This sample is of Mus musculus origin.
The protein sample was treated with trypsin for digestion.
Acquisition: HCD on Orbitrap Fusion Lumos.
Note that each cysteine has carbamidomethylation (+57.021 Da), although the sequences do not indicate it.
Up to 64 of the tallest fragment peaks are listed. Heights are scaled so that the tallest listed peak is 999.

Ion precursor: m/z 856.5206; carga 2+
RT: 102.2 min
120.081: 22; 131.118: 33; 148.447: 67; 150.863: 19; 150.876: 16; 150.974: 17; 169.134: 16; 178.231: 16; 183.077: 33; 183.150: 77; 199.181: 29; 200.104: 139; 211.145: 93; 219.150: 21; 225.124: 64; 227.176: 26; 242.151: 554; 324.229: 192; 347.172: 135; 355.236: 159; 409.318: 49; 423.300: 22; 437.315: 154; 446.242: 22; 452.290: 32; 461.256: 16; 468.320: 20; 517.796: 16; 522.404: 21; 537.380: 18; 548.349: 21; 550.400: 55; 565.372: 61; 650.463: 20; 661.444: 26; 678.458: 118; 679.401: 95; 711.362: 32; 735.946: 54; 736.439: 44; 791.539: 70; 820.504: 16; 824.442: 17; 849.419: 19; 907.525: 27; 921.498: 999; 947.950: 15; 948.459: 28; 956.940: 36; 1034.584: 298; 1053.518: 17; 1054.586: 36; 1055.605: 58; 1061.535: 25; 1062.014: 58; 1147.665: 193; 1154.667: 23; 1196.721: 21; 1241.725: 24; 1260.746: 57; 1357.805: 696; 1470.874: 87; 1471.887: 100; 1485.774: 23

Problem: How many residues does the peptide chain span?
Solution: Its length is 15 residues.

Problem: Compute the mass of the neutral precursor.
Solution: (m/z − 1.00728) × 2 = 1711.027 Da.

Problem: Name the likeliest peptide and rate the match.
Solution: LQLPILLPLGGQFFR (very strong)

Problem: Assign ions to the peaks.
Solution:
ion	m/z
imm(F)	120.081
int. LP-CO	183.150
int. IL-CO	199.181
int. LP	211.145
b2-NH3	225.124
int. IL	227.176
b2	242.151
int. LPI	324.229
b3	355.236
int. LPIL	437.315
b4	452.290
y8++	461.256
y9++	517.796
a5	537.380
b5-NH3	548.349
b5	565.372
a6	650.463
b6	678.458
y12++	679.401
y6	711.362
y13++	735.946
b7	791.539
y7	824.442
y8	921.498
y9	1034.584
y10	1147.665
y11	1260.746
y12	1357.805
y13	1470.874
y13 M+1	1471.887

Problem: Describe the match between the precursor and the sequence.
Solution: That is an error of +4.8 ppm, since the calculated m/z is 856.5165.

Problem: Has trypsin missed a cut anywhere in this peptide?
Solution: No missed cleavages.